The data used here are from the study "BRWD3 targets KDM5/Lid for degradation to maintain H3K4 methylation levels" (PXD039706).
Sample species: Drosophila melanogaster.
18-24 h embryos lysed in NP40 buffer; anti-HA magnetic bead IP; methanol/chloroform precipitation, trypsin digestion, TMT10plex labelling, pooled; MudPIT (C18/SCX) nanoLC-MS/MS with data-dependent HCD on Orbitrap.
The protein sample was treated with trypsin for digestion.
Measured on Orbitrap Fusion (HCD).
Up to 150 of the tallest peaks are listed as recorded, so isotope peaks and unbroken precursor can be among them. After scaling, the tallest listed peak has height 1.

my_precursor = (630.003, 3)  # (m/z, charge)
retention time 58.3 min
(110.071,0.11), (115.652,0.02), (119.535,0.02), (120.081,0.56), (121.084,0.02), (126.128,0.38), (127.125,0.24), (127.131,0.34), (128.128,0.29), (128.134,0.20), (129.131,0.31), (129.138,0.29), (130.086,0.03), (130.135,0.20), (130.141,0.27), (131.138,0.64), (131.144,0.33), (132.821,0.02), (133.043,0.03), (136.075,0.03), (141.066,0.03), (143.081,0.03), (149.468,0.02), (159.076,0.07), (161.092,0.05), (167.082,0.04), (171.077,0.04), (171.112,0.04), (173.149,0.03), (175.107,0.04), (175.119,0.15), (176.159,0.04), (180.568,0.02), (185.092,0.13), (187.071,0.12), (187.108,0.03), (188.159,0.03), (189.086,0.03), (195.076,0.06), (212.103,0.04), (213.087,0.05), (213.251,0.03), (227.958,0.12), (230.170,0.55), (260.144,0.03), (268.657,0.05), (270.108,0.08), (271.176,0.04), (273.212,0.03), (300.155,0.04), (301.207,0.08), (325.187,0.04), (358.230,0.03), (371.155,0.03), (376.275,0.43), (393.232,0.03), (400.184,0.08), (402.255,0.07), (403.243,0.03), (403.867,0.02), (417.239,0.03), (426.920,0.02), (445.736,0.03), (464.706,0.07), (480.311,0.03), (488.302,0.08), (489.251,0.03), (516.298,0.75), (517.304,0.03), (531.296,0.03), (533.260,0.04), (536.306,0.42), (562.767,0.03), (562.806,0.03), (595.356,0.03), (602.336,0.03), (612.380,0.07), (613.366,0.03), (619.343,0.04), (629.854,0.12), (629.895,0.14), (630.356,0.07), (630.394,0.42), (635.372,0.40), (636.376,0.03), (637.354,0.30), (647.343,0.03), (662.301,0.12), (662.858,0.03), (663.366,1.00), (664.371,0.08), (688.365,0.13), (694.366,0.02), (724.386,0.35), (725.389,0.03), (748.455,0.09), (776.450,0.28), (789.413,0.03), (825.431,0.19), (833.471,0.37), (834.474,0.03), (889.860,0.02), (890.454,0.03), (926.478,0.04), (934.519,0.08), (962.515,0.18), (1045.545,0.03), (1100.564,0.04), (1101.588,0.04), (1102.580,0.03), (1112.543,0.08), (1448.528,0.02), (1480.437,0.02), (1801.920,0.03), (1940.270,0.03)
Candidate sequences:
1. [+229.1629]-ATNFIGETTSTC[+57.0215]K[+229.1629] | 99%
Modified residues: a TMT 6/10/11-plex tag on the N-terminus, carbamidomethylation on C12 and a TMT 6/10/11-plex tag on K13
Molecular formula: C75[13C]8H136N18[15N]2O27S
Calculated mass: 1886.9814 Da
Backbone bonds with an ion: 12 of 12
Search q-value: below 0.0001
Protein match: Protein Obscurin (Obsc, A8DYP0)
Species: Drosophila melanogaster
Residues whose order the peaks leave open: none
Fragment assignments:
376.275: y1
536.306: y2
268.657: y2 2+
637.354: y3
724.386: y4
825.431: y5
926.478: y6
1112.543: y8
301.207: b1
402.255: b2
516.298: b3
663.366: b4
776.450: b5
833.471: b6
962.515: b7
260.144: y2-NH3 2+
619.343: y3-H2O
1045.545: b8-H2O
273.212: a1
488.302: a3
635.372: a4
748.455: a5
934.519: a7
159.076: internal GE-CO
161.092: internal TS-CO
171.077: internal TS-H2O
171.112: internal IG
187.071: internal GE
189.086: internal TS
300.155: internal IGE
120.081: F immonium
133.043: C(cam) immonium
230.170: cleaved tag
126.128: reporter
127.125: reporter
127.131: reporter
128.128: reporter
128.134: reporter
129.131: reporter
129.138: reporter
130.135: reporter
130.141: reporter
131.138: reporter
131.144: reporter
121.084: F immonium 13C
517.304: b3 13C
636.376: a4 13C
664.371: b4 13C
725.389: y4 13C
834.474: b6 13C